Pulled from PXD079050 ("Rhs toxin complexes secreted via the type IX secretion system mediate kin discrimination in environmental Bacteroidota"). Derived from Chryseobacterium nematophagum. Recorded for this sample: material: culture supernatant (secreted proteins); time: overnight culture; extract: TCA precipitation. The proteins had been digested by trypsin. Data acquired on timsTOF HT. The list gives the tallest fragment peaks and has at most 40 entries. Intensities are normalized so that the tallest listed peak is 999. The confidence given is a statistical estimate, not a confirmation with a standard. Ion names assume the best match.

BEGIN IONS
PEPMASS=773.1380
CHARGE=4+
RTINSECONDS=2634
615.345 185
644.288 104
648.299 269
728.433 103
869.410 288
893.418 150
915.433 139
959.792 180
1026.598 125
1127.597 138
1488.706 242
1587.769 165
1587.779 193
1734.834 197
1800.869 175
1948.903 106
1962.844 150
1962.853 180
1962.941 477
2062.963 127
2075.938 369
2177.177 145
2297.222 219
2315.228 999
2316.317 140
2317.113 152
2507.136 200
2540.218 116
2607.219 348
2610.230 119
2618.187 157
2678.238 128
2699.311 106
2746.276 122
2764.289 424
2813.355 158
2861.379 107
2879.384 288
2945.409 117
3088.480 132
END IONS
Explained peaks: 1488.706 y13, 1587.769 y14 +V, 1734.834 y15 +F, 1962.941 y17 +PM, 869.410 y23^3, 2764.289 y25 +SA, 959.792 y26^3 +L, 1127.597 b11, 2746.276 y25-H2O, 2813.355 y26-CH4SO, 644.288 PSKDDT internal
Putative peptide: VILSAPSKDDTPMFVM[+15.9949]GVNHTELTDDIK [fairly high, 90%]
Elemental formula: C134H217N33O46S2; Precursor error: +4.3 ppm; Organism: Chryseobacterium nematophagum; Measured neutral mass: 3088.523 Da; Stretches of unproven order: V1-I2, S4-A5, P6-T11, P12-M13, M16-K28